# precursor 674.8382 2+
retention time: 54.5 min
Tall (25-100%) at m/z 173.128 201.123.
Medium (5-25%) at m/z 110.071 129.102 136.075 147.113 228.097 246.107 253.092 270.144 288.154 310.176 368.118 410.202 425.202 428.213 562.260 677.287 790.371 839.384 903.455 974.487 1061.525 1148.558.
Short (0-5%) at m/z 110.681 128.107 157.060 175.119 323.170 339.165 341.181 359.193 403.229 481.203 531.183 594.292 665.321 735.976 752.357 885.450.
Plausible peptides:
1. SLSSALIDHDYK (prob. 99%)
Calculated monoisotopic mass: 1347.6670 Da
Precursor error: -3.9 ppm
Explained intensity: 86%
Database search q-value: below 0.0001
Precursor neutral mass: 1347.662 Da
Order not shown by the fragments: S1-L2
Ion assignments: 110.071 H immonium | 129.102 y1-H2O | 136.075 Y immonium | 147.113 y1 | 173.128 a2 | 201.123 b2 | 228.097 internal SSA-H2O | 246.107 internal SSA | 253.092 internal DH | 270.144 b3-H2O | 288.154 b3 | 310.176 y2 | 359.193 internal LSSA | 368.118 internal DHD | 425.202 y3 | 428.213 b5-H2O | 481.203 internal IDHD | 531.183 internal DHDY | 562.260 y4 | 677.287 y5 | 790.371 y6 | 885.450 y7-H2O | 903.455 y7 | 974.487 y8 | 1061.525 y9 | 1148.558 y10

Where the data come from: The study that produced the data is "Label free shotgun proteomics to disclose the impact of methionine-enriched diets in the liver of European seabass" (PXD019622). The sample material stems from Dicentrarchus labrax. Conditions of this sample: material: liver; time: 85 days of feeding. Enzyme used for proteolysis: trypsin. Note that the instrument was Q Exactive.